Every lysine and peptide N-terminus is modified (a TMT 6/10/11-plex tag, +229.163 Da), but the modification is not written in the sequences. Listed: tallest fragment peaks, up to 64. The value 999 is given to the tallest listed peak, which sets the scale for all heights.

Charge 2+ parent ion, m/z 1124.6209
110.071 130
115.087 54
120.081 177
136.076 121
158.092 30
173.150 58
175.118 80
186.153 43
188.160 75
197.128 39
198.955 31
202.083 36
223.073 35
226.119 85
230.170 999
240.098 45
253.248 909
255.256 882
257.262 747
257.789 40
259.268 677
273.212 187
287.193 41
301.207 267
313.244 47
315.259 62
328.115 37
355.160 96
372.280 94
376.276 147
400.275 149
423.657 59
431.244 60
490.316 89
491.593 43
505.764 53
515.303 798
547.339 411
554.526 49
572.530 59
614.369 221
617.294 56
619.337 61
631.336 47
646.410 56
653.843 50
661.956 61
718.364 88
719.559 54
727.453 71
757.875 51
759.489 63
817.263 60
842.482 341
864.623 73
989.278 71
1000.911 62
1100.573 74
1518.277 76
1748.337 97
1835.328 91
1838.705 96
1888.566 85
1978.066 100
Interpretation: AVDVLDGSNIM[+15.9949]ELVGNK (0.99)
PTMs: oxidation on M11; Monoisotopic mass: 2247.2186 Da; Precursor mass error: +3.8 ppm; Intensity explained: 39%; Cleavages seen: 12 of 16; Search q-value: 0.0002; Protein: EF-hand domain-containing protein (KIW84_074077, A0A9D4VT33); Position in protein: 8-24; Precursor neutral mass: 2247.227 Da; Residues the ladder does not order: G7-N9, I10-E12
Interpreted peaks: whole tag (230.170) | a1+ (273.212) | b1+ (301.207) | a2+ (372.280) | y1+ (376.276) | b2+ (400.275) | y2+ (490.316) | b3+ (515.303) | y3+ (547.339) | b4+ (614.369) | y4+ (646.410) | b5+ (727.453) | y5+ (759.489) | b6+ (842.482) | b9+ (1100.573)

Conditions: Source organism: Lathyrus oleraceus subsp. oleraceus. The peptides result from digestion with trypsin. Instrument of acquisition: Q Exactive.